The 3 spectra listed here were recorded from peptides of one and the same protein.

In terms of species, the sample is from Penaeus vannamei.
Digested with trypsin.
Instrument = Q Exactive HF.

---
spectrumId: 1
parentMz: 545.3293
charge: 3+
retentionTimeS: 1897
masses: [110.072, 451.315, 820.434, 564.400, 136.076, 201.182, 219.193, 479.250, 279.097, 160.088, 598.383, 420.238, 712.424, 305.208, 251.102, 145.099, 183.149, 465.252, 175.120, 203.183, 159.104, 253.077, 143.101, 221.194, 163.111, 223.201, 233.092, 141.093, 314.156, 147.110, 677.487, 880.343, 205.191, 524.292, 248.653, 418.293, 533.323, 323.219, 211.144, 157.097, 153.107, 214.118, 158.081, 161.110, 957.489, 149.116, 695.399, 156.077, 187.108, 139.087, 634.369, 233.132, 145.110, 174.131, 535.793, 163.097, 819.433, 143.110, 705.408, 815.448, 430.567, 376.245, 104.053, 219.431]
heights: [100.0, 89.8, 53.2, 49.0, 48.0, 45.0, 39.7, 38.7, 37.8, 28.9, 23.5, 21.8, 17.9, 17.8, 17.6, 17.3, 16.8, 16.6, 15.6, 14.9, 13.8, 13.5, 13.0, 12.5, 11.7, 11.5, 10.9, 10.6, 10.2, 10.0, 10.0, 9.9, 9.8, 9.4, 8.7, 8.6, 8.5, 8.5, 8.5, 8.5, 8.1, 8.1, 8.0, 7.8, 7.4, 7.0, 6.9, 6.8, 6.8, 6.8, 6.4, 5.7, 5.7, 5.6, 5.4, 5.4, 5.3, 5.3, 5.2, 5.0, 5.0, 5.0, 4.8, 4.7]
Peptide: [iTRAQ8plex]-DITADHIIK[iTRAQ8plex] (confidence 99%)
Matched peaks: 110.072: H immonium, 420.238: b1, 451.315: y1, 479.250: b6++, 533.323: b2, 535.793: b7++, 564.400: y2, 634.369: b3, 677.487: y3, 705.408: b4, 820.434: b5, 957.489: b6

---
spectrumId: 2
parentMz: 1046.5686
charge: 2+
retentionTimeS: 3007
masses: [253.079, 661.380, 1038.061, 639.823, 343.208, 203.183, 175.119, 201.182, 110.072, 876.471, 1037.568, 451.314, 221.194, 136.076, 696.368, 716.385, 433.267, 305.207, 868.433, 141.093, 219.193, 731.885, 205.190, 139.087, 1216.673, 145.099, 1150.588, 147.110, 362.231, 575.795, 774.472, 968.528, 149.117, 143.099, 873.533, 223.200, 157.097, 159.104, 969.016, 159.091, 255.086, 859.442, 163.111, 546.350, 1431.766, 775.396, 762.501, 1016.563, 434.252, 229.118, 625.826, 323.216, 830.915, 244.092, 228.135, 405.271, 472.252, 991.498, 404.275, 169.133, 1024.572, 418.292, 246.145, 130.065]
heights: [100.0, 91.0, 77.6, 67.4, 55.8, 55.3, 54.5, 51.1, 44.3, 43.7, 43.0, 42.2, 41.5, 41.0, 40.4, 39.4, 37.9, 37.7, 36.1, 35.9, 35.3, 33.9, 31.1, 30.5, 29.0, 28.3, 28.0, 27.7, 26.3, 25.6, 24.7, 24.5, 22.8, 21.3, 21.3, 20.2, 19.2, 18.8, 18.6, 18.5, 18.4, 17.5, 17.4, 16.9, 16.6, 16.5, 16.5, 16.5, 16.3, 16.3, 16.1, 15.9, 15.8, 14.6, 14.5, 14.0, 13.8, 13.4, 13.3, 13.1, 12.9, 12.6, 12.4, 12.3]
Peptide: [iTRAQ8plex]-GALDIVVEN[Deamidated]TFREPAR (confidence 99%)
Matched peaks: 175.119: y1, 343.208: y3, 362.231: b1, 405.271: a2, 433.267: b2, 472.252: y4, 546.350: b3, 661.380: b4, 716.385: y12++, 774.472: b5, 859.442: y7-NH3, 873.533: b6, 876.471: y7, 991.498: y8, 1037.568: precursor-H2O++, 1038.061: precursor-NH3++, 1216.673: b9, 1431.766: y12

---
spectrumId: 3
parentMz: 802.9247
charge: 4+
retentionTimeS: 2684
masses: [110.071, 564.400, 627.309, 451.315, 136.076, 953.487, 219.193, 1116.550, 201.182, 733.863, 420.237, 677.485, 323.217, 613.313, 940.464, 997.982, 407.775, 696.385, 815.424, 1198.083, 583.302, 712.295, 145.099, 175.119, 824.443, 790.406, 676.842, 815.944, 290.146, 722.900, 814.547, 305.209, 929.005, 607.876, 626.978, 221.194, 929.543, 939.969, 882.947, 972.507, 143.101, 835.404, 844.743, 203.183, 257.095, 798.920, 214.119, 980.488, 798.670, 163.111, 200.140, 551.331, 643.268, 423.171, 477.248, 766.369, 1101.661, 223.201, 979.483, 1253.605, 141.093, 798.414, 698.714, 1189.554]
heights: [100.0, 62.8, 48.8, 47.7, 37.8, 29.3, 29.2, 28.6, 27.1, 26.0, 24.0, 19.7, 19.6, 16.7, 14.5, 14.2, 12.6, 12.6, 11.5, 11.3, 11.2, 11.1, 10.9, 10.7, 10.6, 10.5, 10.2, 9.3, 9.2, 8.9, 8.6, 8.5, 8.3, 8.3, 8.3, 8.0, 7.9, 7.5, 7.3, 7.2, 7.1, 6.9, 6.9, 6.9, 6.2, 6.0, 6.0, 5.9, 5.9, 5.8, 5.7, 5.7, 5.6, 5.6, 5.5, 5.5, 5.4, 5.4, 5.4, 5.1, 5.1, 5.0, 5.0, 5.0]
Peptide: [iTRAQ8plex]-DYLQEYHVNLGQN[Deamidated]DITADHIIK[iTRAQ8plex] (confidence 95%)
Matched peaks: 110.071: H immonium, 136.076: Y immonium, 214.119: int VN, 407.775: y4++, 420.237: b1, 451.315: y1, 551.331: y7++, 564.400: y2, 583.302: b2, 607.876: y8++, 627.309: b7++, 676.842: b8++, 677.485: y3, 696.385: b3, 722.900: y10++, 733.863: b9++, 790.406: b10++, 798.414: precursor-H2O++++, 798.670: precursor-NH3++++, 798.920: precursor-NH3++++ 13C, 814.547: y4, 824.443: b4, 844.743: b19+++, 882.947: b12++, 929.005: y14++, 940.464: b13++, 953.487: b5, 997.982: b14++, 1101.661: y7, 1116.550: b6, 1189.554: b18-NH3++, 1198.083: b18++, 1253.605: b7

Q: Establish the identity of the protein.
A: Beta-1,3-glucan binding protein (C7M84_011250, A0A423T1V1).